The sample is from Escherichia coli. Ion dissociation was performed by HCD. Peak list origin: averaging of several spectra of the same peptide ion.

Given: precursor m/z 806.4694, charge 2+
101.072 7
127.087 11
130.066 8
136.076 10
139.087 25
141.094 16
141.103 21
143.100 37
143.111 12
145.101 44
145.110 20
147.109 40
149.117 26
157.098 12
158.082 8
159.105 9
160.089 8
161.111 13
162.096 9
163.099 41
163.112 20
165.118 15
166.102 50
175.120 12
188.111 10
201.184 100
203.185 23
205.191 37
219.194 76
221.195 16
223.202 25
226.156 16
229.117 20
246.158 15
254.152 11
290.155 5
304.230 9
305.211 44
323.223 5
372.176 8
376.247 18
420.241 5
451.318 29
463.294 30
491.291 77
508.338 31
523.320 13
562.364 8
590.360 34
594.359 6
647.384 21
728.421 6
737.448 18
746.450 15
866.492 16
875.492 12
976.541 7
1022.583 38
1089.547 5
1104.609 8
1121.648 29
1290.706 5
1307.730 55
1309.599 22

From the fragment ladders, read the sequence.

Neutral mass 1610.924 Da (precursor m/z 806.4694, 2+).

With water plus a proton (19.018) as the starting point, the y ladder from the C-terminus reads:
y1 451.318: +432.300 = K(+304.21)
y2 508.338: +57.020 = G
y4 737.448: +229.110 = possibly Q + T (order not shown)
y5 866.492: +129.044 = E
y ion 1022.583: +156.091 = possibly R, or G + V (order not shown)
y ion 1121.648: +99.065 = V
Intact peptide (MH+) less the final y ion: 490.28 = W with the terminal +304.21

b ions, from the N-terminus, starting at a proton (1.007):
b1 491.291: +490.284 = W with the terminal +304.21
b2 590.360: +99.069 = V
b3 647.384: +57.024 = G
b4 746.450: +99.066 = V
b5 875.492: +129.042 = E
b6 976.541: +101.049 = T
b7 1104.609: +128.068 = Q
From the last b ion to the whole peptide (MH+, less water): 489.31 = possibly G + K(+304.21) (order not shown)

Peptide match [iTRAQ8plex]-WVGVETQGK[iTRAQ8plex]; calc. mass 1610.924 Da.

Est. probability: 99%
Assignments:
- imm Q, 101.072
- whole tag, 305.211
- y1, 451.318
- a1, 463.294
- b1, 491.291
- y2, 508.338
- a2, 562.364
- b2, 590.360
- b3, 647.384
- y4, 737.448
- b4, 746.450
- y5, 866.492
- b5, 875.492
- b6, 976.541
- y7, 1022.583
- b7, 1104.609
- y8, 1121.648